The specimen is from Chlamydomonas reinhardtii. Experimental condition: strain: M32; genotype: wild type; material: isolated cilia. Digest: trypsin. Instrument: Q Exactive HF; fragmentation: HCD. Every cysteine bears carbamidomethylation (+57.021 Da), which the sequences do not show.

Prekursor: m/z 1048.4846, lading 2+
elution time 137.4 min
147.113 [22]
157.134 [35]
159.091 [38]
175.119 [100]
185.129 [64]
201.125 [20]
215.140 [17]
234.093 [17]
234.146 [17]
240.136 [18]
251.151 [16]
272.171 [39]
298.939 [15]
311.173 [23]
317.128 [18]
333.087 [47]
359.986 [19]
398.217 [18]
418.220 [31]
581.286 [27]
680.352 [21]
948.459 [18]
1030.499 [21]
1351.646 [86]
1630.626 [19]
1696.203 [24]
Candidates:
1. LAVCGDEPDCSVIVYGWR 0.90
Modified residues: only the fixed ones
Calculated mass: 2094.9503 Da
Mass error: +2.1 ppm
Matched intensity: 59%
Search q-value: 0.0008
Marked peaks: 157.134 -> a2, 159.091 -> Imm-W, 175.119 -> y1, 185.129 -> b2, 317.128 -> internal VCG, 333.087 -> internal CGD, 418.220 -> y3, 581.286 -> y4, 680.352 -> y5, 1351.646 -> y11